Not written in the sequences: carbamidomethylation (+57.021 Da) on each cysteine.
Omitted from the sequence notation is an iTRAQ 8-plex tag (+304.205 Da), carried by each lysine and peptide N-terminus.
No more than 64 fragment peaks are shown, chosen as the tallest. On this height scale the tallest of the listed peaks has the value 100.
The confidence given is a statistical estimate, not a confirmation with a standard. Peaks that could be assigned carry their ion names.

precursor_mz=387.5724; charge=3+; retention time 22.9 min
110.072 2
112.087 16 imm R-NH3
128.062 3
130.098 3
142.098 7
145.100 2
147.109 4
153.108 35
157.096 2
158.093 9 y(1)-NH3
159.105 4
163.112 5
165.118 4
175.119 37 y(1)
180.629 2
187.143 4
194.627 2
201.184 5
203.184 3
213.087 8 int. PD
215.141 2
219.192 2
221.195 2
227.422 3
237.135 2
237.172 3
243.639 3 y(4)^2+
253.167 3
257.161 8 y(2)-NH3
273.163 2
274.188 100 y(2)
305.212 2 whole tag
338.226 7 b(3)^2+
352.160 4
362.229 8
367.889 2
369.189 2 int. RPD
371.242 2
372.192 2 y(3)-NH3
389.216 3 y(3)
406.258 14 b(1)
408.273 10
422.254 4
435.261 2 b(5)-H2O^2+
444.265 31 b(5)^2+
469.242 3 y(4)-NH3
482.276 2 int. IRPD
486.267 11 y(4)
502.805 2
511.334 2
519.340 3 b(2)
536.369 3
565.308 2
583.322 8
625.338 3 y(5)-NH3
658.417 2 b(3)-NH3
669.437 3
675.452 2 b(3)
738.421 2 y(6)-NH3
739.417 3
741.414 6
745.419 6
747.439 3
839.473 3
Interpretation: TIRPDVR - confident
Monoisotopic mass: 1159.6980 Da; Precursor mass error: -2.3 ppm; Share of listed intensity explained: 61%; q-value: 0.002; Taxon: Capra hircus; Precursor neutral mass: 1159.695 Da; Residues whose order the peaks leave open: none

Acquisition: Source species: Capra hircus. The sample: strain: Anhui white goat; material: ovary; itraq mix: prepubertal and pubertal ovaries. Digest: trypsin. Instrument | Q Exactive HF.